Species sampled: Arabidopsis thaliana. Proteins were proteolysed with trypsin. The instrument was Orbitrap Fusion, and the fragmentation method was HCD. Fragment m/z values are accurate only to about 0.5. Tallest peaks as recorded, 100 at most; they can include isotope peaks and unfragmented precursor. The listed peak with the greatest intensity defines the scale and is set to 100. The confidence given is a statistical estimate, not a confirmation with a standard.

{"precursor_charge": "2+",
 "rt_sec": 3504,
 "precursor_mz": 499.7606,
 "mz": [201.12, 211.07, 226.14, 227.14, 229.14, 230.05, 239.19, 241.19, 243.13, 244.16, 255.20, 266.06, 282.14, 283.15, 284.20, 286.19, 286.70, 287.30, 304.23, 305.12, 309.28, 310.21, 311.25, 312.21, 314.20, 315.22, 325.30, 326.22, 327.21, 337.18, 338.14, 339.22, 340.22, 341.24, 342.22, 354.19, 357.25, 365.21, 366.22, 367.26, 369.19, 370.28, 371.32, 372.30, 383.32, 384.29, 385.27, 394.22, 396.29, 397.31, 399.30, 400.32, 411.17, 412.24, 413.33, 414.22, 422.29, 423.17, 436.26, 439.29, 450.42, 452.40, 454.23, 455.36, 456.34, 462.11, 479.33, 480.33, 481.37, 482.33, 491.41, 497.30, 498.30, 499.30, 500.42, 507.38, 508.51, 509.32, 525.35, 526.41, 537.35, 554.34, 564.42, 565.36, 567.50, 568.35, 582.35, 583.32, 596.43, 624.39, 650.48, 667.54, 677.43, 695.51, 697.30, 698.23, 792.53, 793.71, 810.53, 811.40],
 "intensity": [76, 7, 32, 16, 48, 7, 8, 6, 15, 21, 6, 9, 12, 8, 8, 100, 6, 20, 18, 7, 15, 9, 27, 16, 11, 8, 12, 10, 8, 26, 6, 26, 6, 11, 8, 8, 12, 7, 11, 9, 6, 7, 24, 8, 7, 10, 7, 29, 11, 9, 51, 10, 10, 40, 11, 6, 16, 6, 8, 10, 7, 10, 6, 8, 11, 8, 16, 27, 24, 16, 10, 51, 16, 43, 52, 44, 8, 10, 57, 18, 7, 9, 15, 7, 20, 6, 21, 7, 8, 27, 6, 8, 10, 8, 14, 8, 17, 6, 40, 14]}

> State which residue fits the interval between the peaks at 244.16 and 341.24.
The residue matching the gap of 97.08 is proline (P), residue mass 97.05.

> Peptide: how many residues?
11 residues.

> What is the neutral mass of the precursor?
Evaluating 2 × (m/z − 1.00728) gives 997.507 Da.

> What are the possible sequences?
GEGPAIGIDLG
Confidence: 99%

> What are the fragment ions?
226.14: b3-H2O+ | 244.16: b3+ | 286.19: y3-H2O+ | 304.23: y3+ | 341.24: b4+ | 394.22: b5-H2O+ | 399.30: y4-H2O+ | 400.32: y4-H2O+ iso1 | 412.24: b5+ | 413.33: b5+ iso1 | 456.34: y5-H2O+ | 525.35: b6+ | 526.41: b6+ iso1 | 582.35: b7+ | 583.32: b7+ iso1 | 677.43: b8-H2O+ | 695.51: b8+ | 810.53: b9+ | 811.40: b9+ iso1

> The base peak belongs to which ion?
Identity of m/z 286.19: y3-H2O+ - the last 3 residues (DLG), charge 1+ after loss of water.